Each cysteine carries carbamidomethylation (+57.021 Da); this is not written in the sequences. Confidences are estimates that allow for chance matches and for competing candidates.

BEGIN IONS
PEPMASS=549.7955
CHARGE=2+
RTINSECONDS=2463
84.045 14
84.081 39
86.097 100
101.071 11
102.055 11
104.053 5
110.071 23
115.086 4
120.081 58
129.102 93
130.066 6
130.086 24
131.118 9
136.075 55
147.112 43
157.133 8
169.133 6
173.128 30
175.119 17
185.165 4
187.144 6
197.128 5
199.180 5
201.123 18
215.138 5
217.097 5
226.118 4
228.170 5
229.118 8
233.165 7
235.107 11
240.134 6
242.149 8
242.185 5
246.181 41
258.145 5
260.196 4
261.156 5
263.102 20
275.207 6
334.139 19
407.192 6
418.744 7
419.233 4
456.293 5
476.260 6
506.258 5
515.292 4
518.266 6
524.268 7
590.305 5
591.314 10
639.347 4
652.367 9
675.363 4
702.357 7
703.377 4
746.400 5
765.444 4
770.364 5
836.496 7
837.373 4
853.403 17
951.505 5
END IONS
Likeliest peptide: FDALKYDVK, probability 99%
Mods: none
Formula: C52H79N11O15
Calculated mass: 1097.5757 Da
Precursor error: +0.7 ppm
Bond coverage: 7 of 8
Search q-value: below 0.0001
From protein: Translin (A0A7M7Q1V5)
Location: 199-207
Protein's organism: Nasonia vitripennis
Fragment ions: 147.112 (y1) | 246.181 (y2) | 524.268 (y4) | 652.367 (y5) | 765.444 (y6) | 836.496 (y7) | 418.744 (y7 2+) | 951.505 (y8) | 476.260 (y8 2+) | 263.102 (b2) | 334.139 (b3) | 853.403 (b7) | 129.102 (y1-H2O) | 130.086 (y1-NH3) | 228.170 (y2-H2O) | 506.258 (y4-H2O) | 235.107 (a2) | 242.185 (int LK) | 407.192 (int KYD) | 84.081 (immonium K-NH3) | 86.097 (immonium L/I) | 120.081 (immonium F) | 136.075 (immonium Y)

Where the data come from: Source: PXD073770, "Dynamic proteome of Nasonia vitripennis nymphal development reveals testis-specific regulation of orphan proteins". Biological source: Nasonia vitripennis. The peptides result from digestion with trypsin. For these measurements the instrument was Q Exactive HF.